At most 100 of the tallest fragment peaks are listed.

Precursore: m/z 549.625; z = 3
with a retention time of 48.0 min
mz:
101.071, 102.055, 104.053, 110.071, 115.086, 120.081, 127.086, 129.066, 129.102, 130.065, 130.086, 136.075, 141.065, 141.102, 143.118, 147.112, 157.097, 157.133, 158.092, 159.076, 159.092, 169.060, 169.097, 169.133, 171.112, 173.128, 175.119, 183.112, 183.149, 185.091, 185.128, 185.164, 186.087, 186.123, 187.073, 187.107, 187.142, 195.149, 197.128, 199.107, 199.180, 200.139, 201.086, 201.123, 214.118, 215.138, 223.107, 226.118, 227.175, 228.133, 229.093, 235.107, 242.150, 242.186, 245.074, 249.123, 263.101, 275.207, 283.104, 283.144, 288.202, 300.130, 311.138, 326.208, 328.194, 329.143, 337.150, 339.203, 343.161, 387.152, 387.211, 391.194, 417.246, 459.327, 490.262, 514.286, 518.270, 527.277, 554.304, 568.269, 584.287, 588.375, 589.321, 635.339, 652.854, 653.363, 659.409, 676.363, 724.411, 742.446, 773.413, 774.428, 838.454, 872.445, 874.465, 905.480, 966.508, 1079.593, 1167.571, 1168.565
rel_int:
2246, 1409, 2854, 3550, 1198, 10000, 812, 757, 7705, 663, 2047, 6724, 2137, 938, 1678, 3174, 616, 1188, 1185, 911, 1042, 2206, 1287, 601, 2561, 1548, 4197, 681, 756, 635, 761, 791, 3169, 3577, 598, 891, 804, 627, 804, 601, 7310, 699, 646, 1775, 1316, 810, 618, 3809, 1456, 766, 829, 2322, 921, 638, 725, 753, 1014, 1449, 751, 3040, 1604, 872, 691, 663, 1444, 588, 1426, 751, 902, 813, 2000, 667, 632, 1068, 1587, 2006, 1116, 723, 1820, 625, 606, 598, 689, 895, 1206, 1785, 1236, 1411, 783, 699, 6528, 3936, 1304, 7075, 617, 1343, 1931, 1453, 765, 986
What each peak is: 175.12 (y1 +R); 288.20 (y2 +I); 417.25 (y3 +E); 554.30 (y4 +H); 724.41 (y6 +AV); 838.45 (y7 +N); 966.51 (y8 +Q); 1079.59 (y9 +I); 652.85 (y11(2+) +PQ); 171.11 (b2 +LG); 228.13 (b3 +G); 343.16 (b4 +D); 568.27 (b6 +PQ); 158.09 (y1-NH3); 143.12 (a2); 200.14 (a3); 101.07 (Q immonium); 102.06 (E immonium); 110.07 (H immonium)
Suggested sequence: LGGDPQIQNAVHEIR
P(correct): 99%
Elemental formula: C70H115N23O23
Protein's organism: Drosophila melanogaster
Measured neutral mass: 1645.853 Da
Residues whose order the peaks leave open: L1-G2, P5-Q6, A10-V11

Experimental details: The sample analysed here came from Drosophila melanogaster. Digestion enzyme: trypsin. Fragmentation: HCD; instrument: Q Exactive.